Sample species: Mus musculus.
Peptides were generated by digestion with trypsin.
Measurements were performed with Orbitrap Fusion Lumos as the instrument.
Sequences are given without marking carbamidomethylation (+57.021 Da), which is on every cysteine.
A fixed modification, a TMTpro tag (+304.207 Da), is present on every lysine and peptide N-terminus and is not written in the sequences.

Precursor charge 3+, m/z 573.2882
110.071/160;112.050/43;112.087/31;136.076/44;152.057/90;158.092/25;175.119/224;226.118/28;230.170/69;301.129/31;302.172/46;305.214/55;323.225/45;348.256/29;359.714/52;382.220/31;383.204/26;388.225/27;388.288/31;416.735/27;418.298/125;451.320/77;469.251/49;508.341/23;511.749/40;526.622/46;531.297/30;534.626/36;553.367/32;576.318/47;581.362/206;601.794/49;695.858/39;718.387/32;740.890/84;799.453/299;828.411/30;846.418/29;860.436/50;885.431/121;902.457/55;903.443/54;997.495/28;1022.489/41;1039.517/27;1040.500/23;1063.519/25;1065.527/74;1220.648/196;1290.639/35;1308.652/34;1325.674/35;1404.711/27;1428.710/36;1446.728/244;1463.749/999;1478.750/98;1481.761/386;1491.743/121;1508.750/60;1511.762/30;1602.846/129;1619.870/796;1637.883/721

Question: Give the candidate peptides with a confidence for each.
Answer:
1. LYHGGYRS[+79.9663]PQR (confident)

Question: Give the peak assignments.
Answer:
mz,ion
175.119,y1
581.362,b2
1220.648,b8-H3PO4
110.071,Imm-H
418.298,b1
305.214,intact tag
902.457,y8-H3PO4
359.714,b3^2+
469.251,y4-H3PO4
601.794,y10-H3PO4^2+
576.318,b7^2+
136.076,Imm-Y
553.367,a2
382.220,y3-H2O
112.087,Imm-R-NH3
388.225,b4^2+
1039.517,y9-H3PO4
416.735,b5^2+
383.204,y3-NH3
158.092,y1-NH3

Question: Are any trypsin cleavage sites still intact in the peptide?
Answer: The peptide has 1, after R7.

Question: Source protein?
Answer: Isoform 2 of DNA repair protein SWI5 homolog (Swi5, Q8K3D3-2), residues 19 to 29 (not unique: other genes encoding it, 1).